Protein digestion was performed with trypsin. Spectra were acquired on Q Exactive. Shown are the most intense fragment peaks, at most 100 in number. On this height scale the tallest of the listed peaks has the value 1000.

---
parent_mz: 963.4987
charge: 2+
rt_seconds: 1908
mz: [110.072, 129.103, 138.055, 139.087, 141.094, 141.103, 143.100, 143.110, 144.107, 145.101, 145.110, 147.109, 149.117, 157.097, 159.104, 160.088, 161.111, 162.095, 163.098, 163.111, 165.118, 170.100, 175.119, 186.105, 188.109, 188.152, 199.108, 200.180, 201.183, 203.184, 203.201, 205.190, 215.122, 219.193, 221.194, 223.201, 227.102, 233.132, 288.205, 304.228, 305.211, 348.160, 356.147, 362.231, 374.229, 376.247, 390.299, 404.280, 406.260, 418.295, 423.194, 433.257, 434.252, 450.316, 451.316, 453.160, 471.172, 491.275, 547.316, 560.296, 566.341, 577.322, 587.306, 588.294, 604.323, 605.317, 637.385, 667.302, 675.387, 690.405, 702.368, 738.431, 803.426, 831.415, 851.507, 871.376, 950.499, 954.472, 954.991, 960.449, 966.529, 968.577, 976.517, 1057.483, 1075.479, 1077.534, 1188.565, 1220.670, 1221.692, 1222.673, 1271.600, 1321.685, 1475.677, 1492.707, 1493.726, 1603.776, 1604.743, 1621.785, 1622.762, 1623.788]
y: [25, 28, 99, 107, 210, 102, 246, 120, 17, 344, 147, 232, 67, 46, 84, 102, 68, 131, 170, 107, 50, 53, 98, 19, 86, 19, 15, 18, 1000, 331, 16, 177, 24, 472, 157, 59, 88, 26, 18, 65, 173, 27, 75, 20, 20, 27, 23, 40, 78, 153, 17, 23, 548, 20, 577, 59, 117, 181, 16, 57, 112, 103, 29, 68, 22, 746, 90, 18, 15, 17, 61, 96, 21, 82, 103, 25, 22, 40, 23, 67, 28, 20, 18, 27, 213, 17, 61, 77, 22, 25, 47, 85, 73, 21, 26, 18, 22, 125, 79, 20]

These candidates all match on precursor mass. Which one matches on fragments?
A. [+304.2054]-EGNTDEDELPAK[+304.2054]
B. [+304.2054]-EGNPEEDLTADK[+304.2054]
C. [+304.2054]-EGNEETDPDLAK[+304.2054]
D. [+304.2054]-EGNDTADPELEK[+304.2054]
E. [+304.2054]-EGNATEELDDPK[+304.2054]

Answer: B

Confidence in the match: 0.99
Matched peaks: 451.316 -> y1, 566.341 -> y2, 637.385 -> y3, 738.431 -> y4, 851.507 -> y5, 966.529 -> y6, 1321.685 -> y9, 434.252 -> b1, 491.275 -> b2, 605.317 -> b3, 702.368 -> b4, 831.415 -> b5, 960.449 -> b6, 1075.479 -> b7, 1188.565 -> b8, 1475.677 -> b11, 587.306 -> b3-H2O, 588.294 -> b3-NH3, 1057.483 -> b7-H2O, 1271.600 -> b9-H2O, 406.260 -> a1, 577.322 -> a3, 954.991 -> parent-NH3²⁺, 356.147 -> PEE internal, 471.172 -> PEED internal, 305.211 -> intact tag